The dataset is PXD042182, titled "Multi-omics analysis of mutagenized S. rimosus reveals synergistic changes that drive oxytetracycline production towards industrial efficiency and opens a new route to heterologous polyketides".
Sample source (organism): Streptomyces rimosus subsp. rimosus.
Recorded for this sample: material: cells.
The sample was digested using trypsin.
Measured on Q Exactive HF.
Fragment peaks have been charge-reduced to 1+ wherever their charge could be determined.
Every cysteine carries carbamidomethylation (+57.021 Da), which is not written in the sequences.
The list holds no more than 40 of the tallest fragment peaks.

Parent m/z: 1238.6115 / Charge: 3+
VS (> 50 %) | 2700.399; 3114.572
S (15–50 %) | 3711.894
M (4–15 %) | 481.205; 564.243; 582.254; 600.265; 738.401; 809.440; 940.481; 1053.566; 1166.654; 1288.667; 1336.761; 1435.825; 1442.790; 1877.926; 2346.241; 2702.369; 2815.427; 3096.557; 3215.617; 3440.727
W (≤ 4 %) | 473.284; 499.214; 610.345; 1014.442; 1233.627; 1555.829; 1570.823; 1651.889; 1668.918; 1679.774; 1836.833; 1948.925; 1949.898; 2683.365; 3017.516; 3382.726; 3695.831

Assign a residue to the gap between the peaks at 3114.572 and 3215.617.
The gap is 101.045, which matches threonine (T), residue mass 101.048.

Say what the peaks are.
473.284: y4
610.345: y5 +H
738.401: y6 +Q
809.440: y7 +A
940.481: y8 +M
1053.566: y9 +L
1166.654: y10 +L
1336.761: y12 +VA
1435.825: y13 +V
1651.889: y15 +TD
2346.241: y21
2700.399: y25
2815.427: y26 +D
3017.516: y28 +TT
3114.572: y29 +P
3215.617: y30 +T
3440.727: y33 +GPA
499.214: b6
600.265: b7 +T
1014.442: b11
1836.833: b19
2683.365: y25-NH3
3096.557: y29-H2O
481.205: b6-H2O
582.254: b7-H2O

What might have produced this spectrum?
TGDGPATPTTDPAADRNPTPETDVVALLMAQHGQIR
Match confidence: near certain

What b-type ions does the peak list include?
b6, b7, b11 and b19.

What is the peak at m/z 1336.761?
You are looking at y12 at m/z 1336.761, which corresponds to the last 12 residues (VALLMAQHGQIR), charge 1+.

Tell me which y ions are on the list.
y4, y5, y6, y7, y8, y9, y10, y12, y13, y15, y21, y25, y26, y28, y29, y30 and y33.

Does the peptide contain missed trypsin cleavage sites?
Missed sites: 1, after R16.